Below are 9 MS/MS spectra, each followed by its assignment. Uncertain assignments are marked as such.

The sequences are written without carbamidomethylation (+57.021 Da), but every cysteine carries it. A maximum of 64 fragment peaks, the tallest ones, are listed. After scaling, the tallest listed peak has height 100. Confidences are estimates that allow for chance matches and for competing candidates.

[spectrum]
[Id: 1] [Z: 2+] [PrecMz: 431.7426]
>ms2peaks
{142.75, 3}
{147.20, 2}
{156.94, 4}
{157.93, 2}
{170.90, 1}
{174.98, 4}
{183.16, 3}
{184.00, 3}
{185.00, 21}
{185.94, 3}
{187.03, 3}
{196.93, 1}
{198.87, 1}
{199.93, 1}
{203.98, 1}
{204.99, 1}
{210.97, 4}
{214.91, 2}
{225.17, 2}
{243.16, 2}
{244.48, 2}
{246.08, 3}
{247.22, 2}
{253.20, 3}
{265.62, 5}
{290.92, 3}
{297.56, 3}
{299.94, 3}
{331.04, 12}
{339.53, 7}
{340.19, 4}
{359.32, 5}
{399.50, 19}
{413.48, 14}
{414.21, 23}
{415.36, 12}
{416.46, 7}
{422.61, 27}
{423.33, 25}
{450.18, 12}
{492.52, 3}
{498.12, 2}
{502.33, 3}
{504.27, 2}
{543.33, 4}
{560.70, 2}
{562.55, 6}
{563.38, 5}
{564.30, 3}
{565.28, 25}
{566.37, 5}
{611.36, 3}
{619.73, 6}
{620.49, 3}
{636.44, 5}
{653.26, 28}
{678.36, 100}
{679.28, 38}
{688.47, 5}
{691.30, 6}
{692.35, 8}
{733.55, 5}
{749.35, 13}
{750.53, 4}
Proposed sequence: IALDFQR - 85%
Elemental formula: C39H63N11O11
Calculated monoisotopic mass: 861.4709 Da
Precursor neutral mass: 861.471 Da
Annotation:
mz,ion
174.98,y1
185.00,b2
413.48,b4
422.61,parent-H2O(2+)
450.18,y3
565.28,y4
566.37,y4 M+1
678.36,y5
679.28,y5 M+1
688.47,b6
749.35,y6
750.53,y6 M+1

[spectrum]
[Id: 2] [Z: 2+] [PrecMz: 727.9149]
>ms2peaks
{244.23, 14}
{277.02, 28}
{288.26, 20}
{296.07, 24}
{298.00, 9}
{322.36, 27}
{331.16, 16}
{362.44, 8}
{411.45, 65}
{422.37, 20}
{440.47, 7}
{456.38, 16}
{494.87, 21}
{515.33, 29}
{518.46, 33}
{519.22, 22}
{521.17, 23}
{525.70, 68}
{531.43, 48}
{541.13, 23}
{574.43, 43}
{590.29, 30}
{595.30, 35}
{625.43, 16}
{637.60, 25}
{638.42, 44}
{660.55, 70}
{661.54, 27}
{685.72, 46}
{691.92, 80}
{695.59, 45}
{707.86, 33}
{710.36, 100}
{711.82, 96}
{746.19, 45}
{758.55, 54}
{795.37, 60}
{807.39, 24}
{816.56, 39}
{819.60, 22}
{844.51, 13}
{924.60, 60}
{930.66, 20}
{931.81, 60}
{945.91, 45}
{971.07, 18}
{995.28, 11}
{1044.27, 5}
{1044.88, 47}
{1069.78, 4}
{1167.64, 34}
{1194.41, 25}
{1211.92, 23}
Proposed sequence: (+26.02)-SLAILSLAENEIR - 85%
Calculated monoisotopic mass: 1453.8140 Da
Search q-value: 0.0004
Protein match: Centrosomal protein of 97 kDa (CEP97, Q8IW35)
Precursor neutral mass: 1453.815 Da
Annotation:
mz,ion
288.26,y2
411.45,b4
531.43,y4
660.55,y5
661.54,y5 M+1
844.51,y7
924.60,b9
931.81,y8
1044.88,y9
1167.64,b11

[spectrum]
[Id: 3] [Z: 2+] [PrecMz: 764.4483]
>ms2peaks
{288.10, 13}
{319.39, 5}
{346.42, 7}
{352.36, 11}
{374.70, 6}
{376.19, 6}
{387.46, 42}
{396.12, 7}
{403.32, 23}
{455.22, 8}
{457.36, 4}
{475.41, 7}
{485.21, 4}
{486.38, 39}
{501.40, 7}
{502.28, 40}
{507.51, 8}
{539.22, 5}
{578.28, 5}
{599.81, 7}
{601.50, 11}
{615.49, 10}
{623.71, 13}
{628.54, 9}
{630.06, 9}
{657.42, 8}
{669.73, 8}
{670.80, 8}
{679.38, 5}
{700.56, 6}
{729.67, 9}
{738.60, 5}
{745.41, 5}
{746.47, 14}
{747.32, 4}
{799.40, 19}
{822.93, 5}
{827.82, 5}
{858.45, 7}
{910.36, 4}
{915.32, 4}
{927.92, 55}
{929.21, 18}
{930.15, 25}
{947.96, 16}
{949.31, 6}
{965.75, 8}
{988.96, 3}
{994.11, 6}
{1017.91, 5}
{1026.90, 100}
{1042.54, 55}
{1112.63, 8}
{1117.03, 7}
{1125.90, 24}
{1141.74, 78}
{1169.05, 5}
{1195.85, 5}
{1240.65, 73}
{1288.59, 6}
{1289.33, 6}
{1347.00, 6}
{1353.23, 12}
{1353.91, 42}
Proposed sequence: (+26.02)-VNYVVQEAIVVIR - 90%
Calculated monoisotopic mass: 1526.8821 Da
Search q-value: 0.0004
Protein match: AP-2 complex subunit beta (AP2B1, P63010)
Precursor neutral mass: 1526.882 Da
Annotation:
mz,ion
288.10,y2
387.46,y3
403.32,b3
485.21,b4-NH3
486.38,y4
502.28,b4
601.50,b5
670.80,y6
729.67,b6
799.40,y7
858.45,b7
927.92,y8
1026.90,y9
1042.54,b9
1125.90,y10
1141.74,b10
1240.65,b11
1353.91,b12

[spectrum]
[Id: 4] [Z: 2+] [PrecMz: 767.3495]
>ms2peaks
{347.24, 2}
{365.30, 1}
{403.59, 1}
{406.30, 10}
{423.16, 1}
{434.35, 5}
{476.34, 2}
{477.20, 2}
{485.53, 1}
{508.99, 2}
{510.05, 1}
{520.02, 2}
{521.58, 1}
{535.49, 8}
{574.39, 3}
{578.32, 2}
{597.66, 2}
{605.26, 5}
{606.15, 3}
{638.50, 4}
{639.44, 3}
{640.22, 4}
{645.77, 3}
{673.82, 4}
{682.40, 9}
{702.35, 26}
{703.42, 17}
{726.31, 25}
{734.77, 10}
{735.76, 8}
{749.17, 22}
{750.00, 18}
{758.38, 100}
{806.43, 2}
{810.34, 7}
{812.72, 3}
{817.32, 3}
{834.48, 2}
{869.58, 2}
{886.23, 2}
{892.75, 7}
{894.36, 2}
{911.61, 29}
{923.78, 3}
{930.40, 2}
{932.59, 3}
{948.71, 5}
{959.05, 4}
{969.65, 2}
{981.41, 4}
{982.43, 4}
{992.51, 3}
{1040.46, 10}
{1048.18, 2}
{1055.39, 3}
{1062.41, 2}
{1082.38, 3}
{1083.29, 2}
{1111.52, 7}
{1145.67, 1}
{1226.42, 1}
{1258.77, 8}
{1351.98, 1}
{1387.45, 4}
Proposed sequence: QFM(+15.99)AETQFTSGE(+14.02)K - 90%
Elemental formula: C66H100N16O24S
Calculated monoisotopic mass: 1532.6817 Da
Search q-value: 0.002
Protein match: Caprin-1 (CAPRIN1, Q14444)
Precursor neutral mass: 1532.684 Da
Annotation:
mz,ion
347.24,y3
434.35,y4
535.49,y5
605.26,b5-H2O
682.40,y6
758.38,parent-H2O(2+)
810.34,y7
911.61,y8
981.41,b8-H2O
1040.46,y9
1082.38,b9-H2O
1083.29,b9-H2O M+1
1111.52,y10
1258.77,y11

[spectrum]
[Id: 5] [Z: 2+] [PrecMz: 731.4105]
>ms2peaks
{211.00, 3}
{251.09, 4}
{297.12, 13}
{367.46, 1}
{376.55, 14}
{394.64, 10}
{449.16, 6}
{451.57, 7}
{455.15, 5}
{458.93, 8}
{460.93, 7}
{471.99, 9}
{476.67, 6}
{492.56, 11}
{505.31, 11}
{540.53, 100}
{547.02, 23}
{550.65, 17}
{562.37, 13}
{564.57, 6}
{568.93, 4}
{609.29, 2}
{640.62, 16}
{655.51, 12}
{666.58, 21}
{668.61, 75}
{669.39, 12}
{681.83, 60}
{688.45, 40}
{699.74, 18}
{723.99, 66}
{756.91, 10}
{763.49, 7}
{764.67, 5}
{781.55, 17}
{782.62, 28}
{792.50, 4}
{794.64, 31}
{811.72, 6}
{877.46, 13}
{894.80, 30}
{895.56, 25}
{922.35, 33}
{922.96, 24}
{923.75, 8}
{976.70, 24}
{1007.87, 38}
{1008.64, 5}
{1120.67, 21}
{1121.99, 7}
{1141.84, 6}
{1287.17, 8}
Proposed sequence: ELVLLLLQW(+31.99)M(+15.99)R - 90%
Elemental formula: C67H112N16O18S
Calculated monoisotopic mass: 1460.8061 Da
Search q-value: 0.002
Protein match: Plectin (PLEC, Q15149)
Precursor neutral mass: 1460.806 Da
Annotation:
mz,ion
540.53,y3
550.65,b5-H2O
668.61,y4
681.83,b6
781.55,y5
794.64,b7
894.80,y6
922.96,b8
1007.87,y7
1120.67,y8

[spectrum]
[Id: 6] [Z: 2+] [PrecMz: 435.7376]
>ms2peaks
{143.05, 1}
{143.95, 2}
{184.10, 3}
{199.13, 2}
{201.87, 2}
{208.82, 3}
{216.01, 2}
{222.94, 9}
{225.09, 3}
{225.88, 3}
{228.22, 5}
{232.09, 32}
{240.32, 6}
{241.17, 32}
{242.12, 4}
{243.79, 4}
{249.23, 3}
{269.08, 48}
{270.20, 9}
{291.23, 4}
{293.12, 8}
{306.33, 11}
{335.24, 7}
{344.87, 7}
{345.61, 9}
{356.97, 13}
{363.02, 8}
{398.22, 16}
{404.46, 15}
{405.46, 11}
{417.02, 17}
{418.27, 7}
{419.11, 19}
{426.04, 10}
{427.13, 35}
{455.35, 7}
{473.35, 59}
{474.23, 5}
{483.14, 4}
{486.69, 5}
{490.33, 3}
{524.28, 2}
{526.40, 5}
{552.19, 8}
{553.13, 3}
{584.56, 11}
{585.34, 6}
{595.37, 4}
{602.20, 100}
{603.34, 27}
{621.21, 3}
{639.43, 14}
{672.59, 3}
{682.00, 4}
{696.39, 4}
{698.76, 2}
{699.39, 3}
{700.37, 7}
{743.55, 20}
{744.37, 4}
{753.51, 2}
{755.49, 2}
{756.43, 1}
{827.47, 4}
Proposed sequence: (+26.02)-ELEQLGR - 90%
Calculated monoisotopic mass: 869.4607 Da
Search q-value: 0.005
Precursor neutral mass: 869.461 Da
Annotation:
mz,ion
232.09,y2
241.17,a2
269.08,b2
398.22,b3
427.13,parent-H2O(2+)
473.35,y4
474.23,y4 M+1
526.40,b4
602.20,y5
603.34,y5 M+1
639.43,b5
696.39,b6

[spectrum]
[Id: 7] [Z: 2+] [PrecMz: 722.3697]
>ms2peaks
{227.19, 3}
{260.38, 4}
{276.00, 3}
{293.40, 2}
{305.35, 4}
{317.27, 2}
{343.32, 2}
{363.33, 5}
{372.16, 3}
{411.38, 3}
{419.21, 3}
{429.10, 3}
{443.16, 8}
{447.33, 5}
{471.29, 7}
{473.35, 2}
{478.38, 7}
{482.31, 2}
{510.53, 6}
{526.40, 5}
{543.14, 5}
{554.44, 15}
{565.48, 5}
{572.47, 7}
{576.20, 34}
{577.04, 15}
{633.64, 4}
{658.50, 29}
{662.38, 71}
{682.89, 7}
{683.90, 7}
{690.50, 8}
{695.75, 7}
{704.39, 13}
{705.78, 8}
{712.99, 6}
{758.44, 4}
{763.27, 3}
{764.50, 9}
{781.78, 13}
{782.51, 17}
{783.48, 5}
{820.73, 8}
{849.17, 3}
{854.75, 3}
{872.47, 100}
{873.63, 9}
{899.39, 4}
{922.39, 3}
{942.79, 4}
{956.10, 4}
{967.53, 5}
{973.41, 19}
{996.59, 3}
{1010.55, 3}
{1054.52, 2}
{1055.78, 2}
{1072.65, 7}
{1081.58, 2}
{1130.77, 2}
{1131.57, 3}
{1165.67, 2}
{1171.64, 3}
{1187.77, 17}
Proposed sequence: IE(+14.02)DVTPIPSDSTR - 85%
Elemental formula: C61H102N16O24
Calculated monoisotopic mass: 1442.7253 Da
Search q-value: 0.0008
Protein match: Small ribosomal subunit protein uS11 (RPS14, P62263)
Precursor neutral mass: 1442.725 Da
Annotation:
mz,ion
363.33,y3
372.16,b3
471.29,b4
478.38,y4
554.44,b5-H2O
565.48,y5
572.47,b5
662.38,y6
758.44,y7-NH3
764.50,b7-H2O
782.51,b7
783.48,b7 M+1
872.47,y8
873.63,y8 M+1
973.41,y9
1072.65,y10
1081.58,b10
1187.77,y11

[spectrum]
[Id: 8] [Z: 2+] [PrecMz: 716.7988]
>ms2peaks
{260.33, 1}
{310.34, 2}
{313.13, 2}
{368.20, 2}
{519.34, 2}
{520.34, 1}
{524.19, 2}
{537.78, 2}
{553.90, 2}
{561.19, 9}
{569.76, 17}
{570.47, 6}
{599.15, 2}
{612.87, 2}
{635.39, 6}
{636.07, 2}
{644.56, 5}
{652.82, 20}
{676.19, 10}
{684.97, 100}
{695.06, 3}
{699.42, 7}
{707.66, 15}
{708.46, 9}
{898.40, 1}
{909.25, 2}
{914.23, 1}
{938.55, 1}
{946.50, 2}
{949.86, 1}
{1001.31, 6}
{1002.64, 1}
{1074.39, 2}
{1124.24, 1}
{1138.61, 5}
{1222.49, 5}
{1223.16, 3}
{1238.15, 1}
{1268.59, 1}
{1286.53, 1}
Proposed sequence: M(+31.99)MHSNM(+15.99)ETLYK - 70%; else MM(+31.99)HSNM(+15.99)ETLYK - 20%
Too few site-determining ions to place the modification firmly.
Protein match: Protein diaphanous homolog 1 (DIAPH1, O60610)
Precursor neutral mass: 1431.583 Da
Annotation (first sequence):
mz,ion
310.34,y2
519.34,b4
524.19,y4
561.19,y9-H2O(2+) or y9-NH3(2+)
569.76,y9(2+)
707.66,parent-H2O(2+)
1138.61,y9
1268.59,b10-H2O
1286.53,b10

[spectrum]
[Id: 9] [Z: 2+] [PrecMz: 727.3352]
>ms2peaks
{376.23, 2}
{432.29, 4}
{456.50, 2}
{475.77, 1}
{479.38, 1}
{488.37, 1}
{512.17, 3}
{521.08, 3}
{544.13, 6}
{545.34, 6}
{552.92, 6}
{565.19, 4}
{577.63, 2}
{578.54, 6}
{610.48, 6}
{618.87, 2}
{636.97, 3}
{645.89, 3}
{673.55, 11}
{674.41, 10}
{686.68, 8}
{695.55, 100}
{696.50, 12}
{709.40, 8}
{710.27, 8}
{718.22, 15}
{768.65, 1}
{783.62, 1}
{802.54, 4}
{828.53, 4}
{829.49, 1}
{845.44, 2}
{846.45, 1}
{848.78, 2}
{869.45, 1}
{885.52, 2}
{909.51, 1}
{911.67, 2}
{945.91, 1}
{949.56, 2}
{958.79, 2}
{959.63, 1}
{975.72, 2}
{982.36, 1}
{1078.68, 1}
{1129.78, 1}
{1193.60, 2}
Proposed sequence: unknown
Precursor neutral mass: 1452.656 Da

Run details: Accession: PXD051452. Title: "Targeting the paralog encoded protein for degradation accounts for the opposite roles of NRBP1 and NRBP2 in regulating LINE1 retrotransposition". Sample origin: Homo sapiens. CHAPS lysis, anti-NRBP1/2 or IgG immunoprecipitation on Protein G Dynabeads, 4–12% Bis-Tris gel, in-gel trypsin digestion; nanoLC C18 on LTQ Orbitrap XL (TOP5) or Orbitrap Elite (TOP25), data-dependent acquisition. Digestion was done with trypsin. Fragment m/z values are accurate only to about 0.5.